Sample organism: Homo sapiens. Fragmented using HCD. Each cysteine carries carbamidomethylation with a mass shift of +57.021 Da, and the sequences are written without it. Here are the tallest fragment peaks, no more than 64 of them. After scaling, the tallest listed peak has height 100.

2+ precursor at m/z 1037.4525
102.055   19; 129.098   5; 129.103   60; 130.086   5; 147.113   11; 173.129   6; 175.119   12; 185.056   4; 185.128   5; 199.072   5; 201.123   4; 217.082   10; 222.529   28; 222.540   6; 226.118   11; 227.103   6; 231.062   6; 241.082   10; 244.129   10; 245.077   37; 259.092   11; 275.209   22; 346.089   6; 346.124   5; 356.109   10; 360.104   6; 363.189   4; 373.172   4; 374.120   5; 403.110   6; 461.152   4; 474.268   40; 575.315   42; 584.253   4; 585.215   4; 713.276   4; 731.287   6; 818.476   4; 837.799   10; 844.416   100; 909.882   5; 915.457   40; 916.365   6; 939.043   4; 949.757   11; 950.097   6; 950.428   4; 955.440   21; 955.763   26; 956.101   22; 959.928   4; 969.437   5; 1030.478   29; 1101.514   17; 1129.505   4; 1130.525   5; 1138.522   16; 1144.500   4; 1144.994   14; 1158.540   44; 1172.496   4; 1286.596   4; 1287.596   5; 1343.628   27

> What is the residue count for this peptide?
21 residues.

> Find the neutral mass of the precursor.
Applying (m/z − 1.00728) × 2 yields 2072.890 Da.

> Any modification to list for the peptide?
The answer is no.

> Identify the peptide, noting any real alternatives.
SLDDGDQGQGADAPGDTPTTR
Estimated confidence: firm

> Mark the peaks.
ion	m/z
y1	175.119
y4	474.268
y5	575.315
y8	844.416
y9	915.457
y10	1030.478
y11	1101.514
y12	1158.540
y13	1286.596
y14	1343.628
b2	201.123
b7	731.287
b9	916.365
b6-H2O	585.215
b7-H2O	713.276
a2	173.129
int. DT-H2O	199.072
int. DT	217.082
int. APG	226.118
int. DD	231.062
int. DDGD	403.110
y13 iso1	1287.596

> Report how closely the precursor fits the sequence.
Error +1.0 ppm vs. calculated m/z 1037.4514.

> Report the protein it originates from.
BICD family-like cargo adapter 2 (BICDL2, A1A5D9), residues 302 to 322.